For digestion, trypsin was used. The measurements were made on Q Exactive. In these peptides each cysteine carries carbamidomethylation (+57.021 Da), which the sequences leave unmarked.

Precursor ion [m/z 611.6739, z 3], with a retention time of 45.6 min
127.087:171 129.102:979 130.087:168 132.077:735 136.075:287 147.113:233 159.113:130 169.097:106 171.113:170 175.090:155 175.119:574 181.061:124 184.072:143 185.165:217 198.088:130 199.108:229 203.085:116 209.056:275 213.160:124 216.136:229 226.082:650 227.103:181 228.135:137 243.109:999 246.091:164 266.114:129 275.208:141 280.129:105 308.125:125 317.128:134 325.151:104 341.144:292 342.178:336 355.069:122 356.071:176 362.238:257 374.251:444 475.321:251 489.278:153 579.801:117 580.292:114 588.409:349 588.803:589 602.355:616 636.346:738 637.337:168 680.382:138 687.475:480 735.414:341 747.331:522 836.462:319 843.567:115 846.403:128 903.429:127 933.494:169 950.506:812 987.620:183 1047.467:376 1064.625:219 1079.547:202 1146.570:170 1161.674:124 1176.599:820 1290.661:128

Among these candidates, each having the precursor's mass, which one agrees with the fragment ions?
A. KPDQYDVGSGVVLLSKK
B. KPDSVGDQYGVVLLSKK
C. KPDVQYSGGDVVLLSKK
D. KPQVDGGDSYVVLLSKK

Option A: KPDQYDVGSGVVLLSKK. Looking at matched b and y ions, we get 12 for A, 8 for B, 7 for C and 7 for D.

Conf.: 99%
Assignments:
m/z 147.11: y(1)
m/z 275.21: y(2)
m/z 362.24: y(3)
m/z 475.32: y(4)
m/z 588.41: y(5)
m/z 687.48: y(6)
m/z 843.57: y(8)
m/z 987.62: y(10)
m/z 747.33: b(6)
m/z 846.40: b(7)
m/z 903.43: b(8)
m/z 1047.47: b(10)
m/z 129.10: y(1)-H2O
m/z 130.09: y(1)-NH3
m/z 136.08: imm. Y